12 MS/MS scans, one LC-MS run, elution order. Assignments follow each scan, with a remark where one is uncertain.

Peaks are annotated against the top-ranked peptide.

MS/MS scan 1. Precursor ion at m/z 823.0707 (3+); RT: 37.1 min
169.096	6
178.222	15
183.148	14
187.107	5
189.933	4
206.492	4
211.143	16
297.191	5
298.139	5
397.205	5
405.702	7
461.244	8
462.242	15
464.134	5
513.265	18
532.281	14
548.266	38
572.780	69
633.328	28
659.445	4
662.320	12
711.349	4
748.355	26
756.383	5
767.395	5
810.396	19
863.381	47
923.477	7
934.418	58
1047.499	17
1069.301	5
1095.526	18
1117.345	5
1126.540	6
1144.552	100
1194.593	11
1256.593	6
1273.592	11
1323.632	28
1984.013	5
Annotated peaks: no assignments
Peptide call: unknown

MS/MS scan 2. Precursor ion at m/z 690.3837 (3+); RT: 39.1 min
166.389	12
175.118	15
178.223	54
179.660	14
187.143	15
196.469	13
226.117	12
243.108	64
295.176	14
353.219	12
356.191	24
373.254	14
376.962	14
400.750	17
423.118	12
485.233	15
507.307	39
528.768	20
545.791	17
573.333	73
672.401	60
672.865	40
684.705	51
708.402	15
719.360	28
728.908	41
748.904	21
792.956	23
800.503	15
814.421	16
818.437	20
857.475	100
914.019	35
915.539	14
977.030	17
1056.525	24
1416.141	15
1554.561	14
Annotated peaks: 175.12 is y1 +R | 373.25 is y3 +VV | 573.33 is y5 +AE | 672.40 is y6 +V | 800.50 is y7 +K | 400.75 is y7++ | 507.31 is y9++ +VN | 728.91 is y14++ | 792.96 is y15++ +K | 857.48 is y16++ +E | 914.02 is y17++ +L | 243.11 is b2 +(cam)-AN | 356.19 is b3 +L | 485.23 is b4 +E | 1056.53 is b10 | 528.77 is b10++ | 748.90 is b14++ | 708.40 is b6-H2O | 684.71 is prec-NH3+++
Peptide call: (cam)-ANLEKLASGDVNKVAEVVR (prob. 70%)

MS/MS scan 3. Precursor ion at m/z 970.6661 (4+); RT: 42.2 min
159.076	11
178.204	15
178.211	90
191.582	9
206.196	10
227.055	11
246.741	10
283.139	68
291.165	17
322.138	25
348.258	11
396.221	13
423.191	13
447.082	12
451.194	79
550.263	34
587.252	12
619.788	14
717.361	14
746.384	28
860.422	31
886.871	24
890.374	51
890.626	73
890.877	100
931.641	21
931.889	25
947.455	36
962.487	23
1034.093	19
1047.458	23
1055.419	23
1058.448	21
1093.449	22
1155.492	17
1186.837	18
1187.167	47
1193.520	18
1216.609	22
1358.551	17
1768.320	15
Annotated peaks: 291.17 is y3 +SGK | 451.19 is y4 +C(cam) | 550.26 is y5 +V | 746.38 is y7 +PV | 860.42 is y9 +GG | 947.46 is y10 +S | 1058.45 is y21++ | 1186.84 is y34+++ | 890.37 is y34++++ | 159.08 is b2 +SA | 322.14 is b3 +Y | 717.36 is b7 | 283.14 is int PGQ | 396.22 is int PGQI | 890.63 is y34++++ isotope | 890.88 is y34++++ 2nd isotope | 1187.17 is y34+++ isotope
Peptide call: SAYPGQITSNM(ox)FC(cam)AGYLEGGKDSC(cam)QGDSGGPVVC(cam)SGK plus a sodium ion in place of a proton (+21.982 Da), site not determined (prob. 35%)

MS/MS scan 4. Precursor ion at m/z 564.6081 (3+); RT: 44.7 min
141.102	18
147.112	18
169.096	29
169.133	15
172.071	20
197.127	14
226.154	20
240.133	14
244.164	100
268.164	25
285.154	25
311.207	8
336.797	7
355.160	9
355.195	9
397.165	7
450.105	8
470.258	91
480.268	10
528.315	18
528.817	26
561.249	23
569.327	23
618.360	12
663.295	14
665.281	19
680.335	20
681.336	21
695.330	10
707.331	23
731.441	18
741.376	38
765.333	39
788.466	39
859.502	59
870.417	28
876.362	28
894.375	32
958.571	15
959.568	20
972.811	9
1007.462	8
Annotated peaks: 147.11 is y1 +K | 244.16 is y2 +P | 470.26 is y4 +PE | 569.33 is y5 +V | 765.33 is y7 +GD(al) | 894.38 is y8 +E | 1007.46 is y9 +I | 172.07 is b2 +NG | 285.15 is b3 +L | 226.15 is y2-H2O | 355.20 is y3-H2O | 876.36 is y8-H2O | 695.33 is y13-H2O++ | 397.17 is b4-NH3 | 169.13 is int VP-CO | 197.13 is int VP
Peptide call: NGLEGTLIEGDVPEPK, carrying an aluminium ion in place of three protons (+23.958 Da) at an undetermined site (prob. 90%)

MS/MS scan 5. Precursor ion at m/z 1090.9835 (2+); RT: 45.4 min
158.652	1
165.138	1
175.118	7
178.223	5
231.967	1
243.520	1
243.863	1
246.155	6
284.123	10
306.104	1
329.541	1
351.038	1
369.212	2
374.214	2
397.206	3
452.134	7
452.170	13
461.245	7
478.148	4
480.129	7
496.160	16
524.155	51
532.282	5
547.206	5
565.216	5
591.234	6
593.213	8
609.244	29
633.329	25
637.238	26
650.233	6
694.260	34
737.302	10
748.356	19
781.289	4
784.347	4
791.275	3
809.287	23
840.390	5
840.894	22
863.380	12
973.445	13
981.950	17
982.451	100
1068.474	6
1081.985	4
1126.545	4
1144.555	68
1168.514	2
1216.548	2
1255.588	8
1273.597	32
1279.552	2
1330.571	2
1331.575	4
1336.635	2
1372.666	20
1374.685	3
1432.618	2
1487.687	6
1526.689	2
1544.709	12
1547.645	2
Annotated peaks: 175.12 is y1 +R | 246.16 is y2 +A | 374.21 is y3 +Q | 461.25 is y4 +S | 532.28 is y5 +A | 633.33 is y6 +T | 748.36 is y7 +D | 863.38 is y8 +D | 1144.56 is y11 +PLA | 1273.60 is y12 +E | 1372.67 is y13 +V | 1487.69 is y14 +D | 1544.71 is y15 +G | 524.16 is b5 | 637.24 is b6 +L | 694.26 is b7 +G | 809.29 is b8 +D | 1126.55 is y11-H2O | 1255.59 is y12-H2O | 1526.69 is y15-H2O | 791.28 is b8-H2O | 496.16 is a5 | 609.24 is a6 | 781.29 is a8 | 284.12 is int PAD | 397.21 is int PADL
Peptide call: TDPADLGDVEPLADDTASQAR and an aluminium ion in place of three protons (+23.958 Da), position not fixed by the fragments (prob. 90%)

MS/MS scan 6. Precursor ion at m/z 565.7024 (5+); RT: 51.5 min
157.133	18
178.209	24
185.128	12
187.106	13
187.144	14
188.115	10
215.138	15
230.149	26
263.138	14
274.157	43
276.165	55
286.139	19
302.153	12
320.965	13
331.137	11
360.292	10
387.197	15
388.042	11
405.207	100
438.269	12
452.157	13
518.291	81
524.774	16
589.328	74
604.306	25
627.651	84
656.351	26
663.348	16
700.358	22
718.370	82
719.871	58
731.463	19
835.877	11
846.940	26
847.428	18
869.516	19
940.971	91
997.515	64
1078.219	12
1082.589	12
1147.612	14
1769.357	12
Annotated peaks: 276.17 is y2 +TR | 405.21 is y3 +E | 518.29 is y4 +I | 589.33 is y5 +A | 718.37 is y6 +E | 302.15 is b2 +(cam)-MI | 524.77 is b9++ | 1147.61 is b10 +V | 940.97 is b17++ | 627.65 is b17+++ | 997.52 is b18++ +L | 387.20 is y3-H2O | 700.36 is y6-H2O | 274.16 is a2 | 157.13 is int AL-CO | 185.13 is int AL | 263.14 is int VY
Peptide call: (cam)-MIFKVGDTVVYPHHGAALIEAIETR (prob. 35%)

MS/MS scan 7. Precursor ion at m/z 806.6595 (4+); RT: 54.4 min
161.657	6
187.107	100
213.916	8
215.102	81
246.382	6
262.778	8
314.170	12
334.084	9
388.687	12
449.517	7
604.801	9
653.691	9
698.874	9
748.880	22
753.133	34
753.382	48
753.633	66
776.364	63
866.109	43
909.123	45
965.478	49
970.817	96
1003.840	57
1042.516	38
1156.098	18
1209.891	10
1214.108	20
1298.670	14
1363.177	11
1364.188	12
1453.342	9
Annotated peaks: 776.36 is y6 | 388.69 is y6++ | 1042.52 is y17++ | 1156.10 is y19++ +KV | 1298.67 is y22++ +GLD | 866.11 is y22+++ | 1363.18 is y23++ +E | 909.12 is y23+++ | 970.82 is y25+++ +GQ | 1003.84 is y26+++ +V | 753.13 is y26++++ | 215.10 is b2 +DV | 314.17 is b3 +V | 748.88 is b14-H2O++ | 187.11 is a2 | 753.38 is y26++++ isotope | 753.63 is y26++++ 2nd isotope
Peptide call: DVVGQEGLDKVFQVLRAPHTEEPTNW(ox)SR (prob. 35%) or DVVGQEGLDKVFQVLRAPHTEEP(ox)TNWSR (prob. 5%)
The peaks do not settle the modification site.

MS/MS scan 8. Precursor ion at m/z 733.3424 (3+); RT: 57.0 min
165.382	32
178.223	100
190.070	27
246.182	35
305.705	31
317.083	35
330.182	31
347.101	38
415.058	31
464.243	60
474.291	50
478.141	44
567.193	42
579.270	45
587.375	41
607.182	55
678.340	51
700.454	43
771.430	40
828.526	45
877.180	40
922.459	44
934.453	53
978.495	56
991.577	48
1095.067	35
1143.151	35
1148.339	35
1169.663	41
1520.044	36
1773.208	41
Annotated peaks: 246.18 is y2 +VK | 474.29 is y4 +LD | 587.38 is y5 +L | 700.45 is y6 +I | 828.53 is y7 +Q | 991.58 is y8 +Y | 347.10 is b2 +(cam)-C(cam)E | 478.14 is b3 +M | 607.18 is b4 +E
Peptide call: (cam)-C(cam)EMEQQSQEYQILLDVK (prob. 70%)

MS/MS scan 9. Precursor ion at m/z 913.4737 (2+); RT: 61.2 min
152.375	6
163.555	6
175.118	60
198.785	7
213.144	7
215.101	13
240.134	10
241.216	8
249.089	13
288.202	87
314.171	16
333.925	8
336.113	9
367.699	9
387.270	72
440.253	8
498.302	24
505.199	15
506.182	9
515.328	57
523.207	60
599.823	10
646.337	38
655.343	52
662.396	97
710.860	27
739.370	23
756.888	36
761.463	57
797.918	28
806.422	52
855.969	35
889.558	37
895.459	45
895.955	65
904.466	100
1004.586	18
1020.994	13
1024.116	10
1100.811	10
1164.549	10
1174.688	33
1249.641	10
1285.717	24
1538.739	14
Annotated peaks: 175.12 is y1 +R | 288.20 is y2 +L | 387.27 is y3 +V | 515.33 is y4 +Q | 662.40 is y5 +F | 761.46 is y6 +V | 889.56 is y7 +K | 1004.59 is y8 +D | 1174.69 is y10 +GL | 756.89 is y13++ +GQE(al) | 806.42 is y14++ +V | 215.10 is b2 +DV | 314.17 is b3 +V | 1164.55 is b11 | 1538.74 is b14 +FQV | 498.30 is y4-NH3 | 655.34 is y11-H2O++ | 904.47 is prec-H2O++
Peptide call: DVVGQEGLDKVFQVLR plus an aluminium ion in place of three protons (+23.958 Da), site not determined (prob. 90%)

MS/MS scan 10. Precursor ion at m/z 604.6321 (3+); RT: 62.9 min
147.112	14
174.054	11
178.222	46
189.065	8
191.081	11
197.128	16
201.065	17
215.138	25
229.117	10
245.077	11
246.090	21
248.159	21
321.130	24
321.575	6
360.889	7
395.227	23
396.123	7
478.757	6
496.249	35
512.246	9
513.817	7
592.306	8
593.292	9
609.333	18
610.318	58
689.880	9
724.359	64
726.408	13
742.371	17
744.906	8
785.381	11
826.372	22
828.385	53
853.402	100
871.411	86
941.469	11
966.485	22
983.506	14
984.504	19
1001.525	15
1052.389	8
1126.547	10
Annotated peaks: 147.11 is y1 +K | 248.16 is y2 +T | 395.23 is y3 +F | 610.32 is y5 +NT | 828.39 is y6 +W(diox) | 941.47 is y7 +I | 785.38 is y12++ | 742.37 is b6 | 871.41 is b7 +E | 984.50 is b8 +I | 592.31 is y5-H2O | 593.29 is y5-NH3 | 496.25 is b4-H2O | 609.33 is b5-H2O | 724.36 is b6-H2O | 853.40 is b7-H2O | 966.49 is b8-H2O | 215.14 is a2 | 229.12 is int LD | 245.08 is int DE
Peptide call: ELDRLDEIW(diox)NTFTK (prob. 90%)
Mods: dioxidation on W9 | Molecular formula: C80H122N20O28

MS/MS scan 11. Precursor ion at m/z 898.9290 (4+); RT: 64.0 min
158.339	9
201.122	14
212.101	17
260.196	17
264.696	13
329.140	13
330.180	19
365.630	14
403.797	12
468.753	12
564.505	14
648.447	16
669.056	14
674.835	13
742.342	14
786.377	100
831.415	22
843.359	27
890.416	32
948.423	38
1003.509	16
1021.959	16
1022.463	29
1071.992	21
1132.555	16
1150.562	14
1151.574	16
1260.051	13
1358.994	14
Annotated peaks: 260.20 is y2 +IK | 890.42 is y8 | 1003.51 is y9 +I | 1150.56 is y10 +F | 843.36 is b15++ | 948.42 is b17++ +PL | 1021.96 is b18++ +F | 1132.56 is y10-H2O | 1022.46 is b18++ isotope | 1151.57 is y10 isotope
Peptide call: ASVDEC(cam)KDKDMTYAAPLFVTAEFINN(deam)NTGEIK (prob. 20%) or ASVDEC(cam)KDKDMTYAAPLFVTAEFINNN(deam)TGEIK (prob. 20%) or ASVDEC(cam)KDKDMTYAAPLFVTAEFIN(deam)NNTGEIK (prob. 20%)
The peaks do not settle the modification site.

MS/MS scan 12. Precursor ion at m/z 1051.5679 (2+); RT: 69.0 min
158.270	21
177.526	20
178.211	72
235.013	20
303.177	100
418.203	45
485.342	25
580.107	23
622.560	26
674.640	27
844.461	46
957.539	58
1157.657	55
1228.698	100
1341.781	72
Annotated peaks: 303.18 is y3 +GAR | 418.20 is y4 +N(deam) | 844.46 is y8 | 957.54 is y9 +L | 1157.66 is y11 +TV | 1228.70 is y12 +A | 1341.78 is y13 +L
Peptide call: STMVNDILATVLANKLN(deam)GAR (prob. 90%)
Mods: deamidation on N17 | Molecular formula: C89H156N26O30S

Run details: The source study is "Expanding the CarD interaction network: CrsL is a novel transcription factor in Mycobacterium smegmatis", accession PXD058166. Organism of origin: Mycolicibacterium smegmatis. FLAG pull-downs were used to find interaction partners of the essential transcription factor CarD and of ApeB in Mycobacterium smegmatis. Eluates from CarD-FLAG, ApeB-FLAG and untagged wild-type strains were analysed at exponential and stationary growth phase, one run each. Sample conditions: material: cells; genotype: CarD-FLAG; treatment: anhydrotetracycline induction; dose: 1 ng/mL anhydrotetracycline; time: exponential phase (6 h); medium: Middlebrook 7H9 with 0.2% glycerol and 0.05% Tween 80; extract: anti-FLAG immunoprecipitation eluate. Protease for the digest: trypsin. Instrument: Orbitrap Fusion Lumos, HCD.